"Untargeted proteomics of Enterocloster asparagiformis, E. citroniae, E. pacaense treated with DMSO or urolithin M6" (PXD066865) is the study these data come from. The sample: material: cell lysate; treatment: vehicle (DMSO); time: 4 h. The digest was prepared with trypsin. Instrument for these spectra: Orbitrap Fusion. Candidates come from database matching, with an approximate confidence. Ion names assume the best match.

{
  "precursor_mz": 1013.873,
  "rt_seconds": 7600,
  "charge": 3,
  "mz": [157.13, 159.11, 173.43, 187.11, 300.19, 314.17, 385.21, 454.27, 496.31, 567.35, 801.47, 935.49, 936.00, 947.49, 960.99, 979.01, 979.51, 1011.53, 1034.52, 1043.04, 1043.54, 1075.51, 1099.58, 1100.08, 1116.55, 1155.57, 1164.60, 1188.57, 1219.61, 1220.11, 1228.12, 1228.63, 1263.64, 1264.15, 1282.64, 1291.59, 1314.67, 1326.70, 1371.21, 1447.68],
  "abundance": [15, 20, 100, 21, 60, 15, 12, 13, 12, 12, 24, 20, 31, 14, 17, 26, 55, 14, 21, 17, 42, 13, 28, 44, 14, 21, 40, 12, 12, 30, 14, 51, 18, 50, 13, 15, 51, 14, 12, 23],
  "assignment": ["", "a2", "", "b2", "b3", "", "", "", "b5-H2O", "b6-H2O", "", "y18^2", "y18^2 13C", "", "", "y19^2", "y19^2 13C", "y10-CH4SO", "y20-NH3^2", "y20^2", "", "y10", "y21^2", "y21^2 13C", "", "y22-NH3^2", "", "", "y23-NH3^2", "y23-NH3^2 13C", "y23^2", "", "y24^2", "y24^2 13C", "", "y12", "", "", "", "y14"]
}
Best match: SVLLTAQELQSPVILGVSEGAGKYM(+15.99)TGFK (very likely, 90%)
Modifications: oxidation on M25 | Elemental formula: C136H223N33O43S | Intensity explained: 56% | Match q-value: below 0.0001 | Taxon: [Clostridium] asparagiforme | Measured neutral mass: 3038.597 Da | Stretches of unproven order: S1-V2, L4-T5, Q7-E8, P12-L15, G16-V17, S18-E19, G20-K29